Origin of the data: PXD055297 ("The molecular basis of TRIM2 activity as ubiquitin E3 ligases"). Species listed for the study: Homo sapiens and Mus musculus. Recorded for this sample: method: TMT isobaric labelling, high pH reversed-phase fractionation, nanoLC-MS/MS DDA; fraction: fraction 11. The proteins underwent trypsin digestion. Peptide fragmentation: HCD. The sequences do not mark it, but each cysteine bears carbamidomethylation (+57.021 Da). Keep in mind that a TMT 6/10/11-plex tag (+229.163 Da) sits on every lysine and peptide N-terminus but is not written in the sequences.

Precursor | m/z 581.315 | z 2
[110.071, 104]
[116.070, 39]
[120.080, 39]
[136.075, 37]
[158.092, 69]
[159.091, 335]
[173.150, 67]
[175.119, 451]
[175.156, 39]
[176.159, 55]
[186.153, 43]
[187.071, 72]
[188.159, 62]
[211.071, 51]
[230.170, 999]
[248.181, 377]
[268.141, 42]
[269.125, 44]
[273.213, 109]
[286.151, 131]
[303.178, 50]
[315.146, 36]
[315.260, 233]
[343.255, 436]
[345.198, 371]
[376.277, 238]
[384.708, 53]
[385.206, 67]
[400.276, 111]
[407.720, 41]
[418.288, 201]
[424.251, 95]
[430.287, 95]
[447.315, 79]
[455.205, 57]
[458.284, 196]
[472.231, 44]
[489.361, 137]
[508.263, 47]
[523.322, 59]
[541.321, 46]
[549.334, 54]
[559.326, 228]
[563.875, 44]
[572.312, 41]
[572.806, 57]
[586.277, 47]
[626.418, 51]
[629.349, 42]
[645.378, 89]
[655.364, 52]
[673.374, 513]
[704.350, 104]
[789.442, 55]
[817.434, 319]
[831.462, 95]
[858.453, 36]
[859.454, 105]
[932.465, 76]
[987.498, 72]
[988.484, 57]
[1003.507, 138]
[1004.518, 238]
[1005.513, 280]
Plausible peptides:
1. DITNWQR (99%)
Mods: only the fixed ones | Chemical formula: C48[13C]4H81N14[15N]O15 | Monoisotopic mass: 1160.6141 Da | Bond coverage: 6 of 6 | Protein match: Pre-mRNA-processing factor 6 (Prpf6, Q91YR7) | Species: Mus musculus | Observed mass: 1160.615 Da | Stretches of unproven order: none
Interpreted peaks: whole tag 230.170; b4 673.374; y1 175.119; b1 345.198; imm W 159.091; y6 817.434; b3 559.326; b2 458.284; y2-NH3 286.151; b5 859.454; y5 704.350; a2 430.287; a5 831.462; a4 645.378; y1-NH3 158.092; prec-NH3++ 572.806; b4-H2O 655.364; y2 303.178; y4-NH3 586.277; b3-H2O 541.321; y3-NH3 472.231; prec-H2O++ 572.312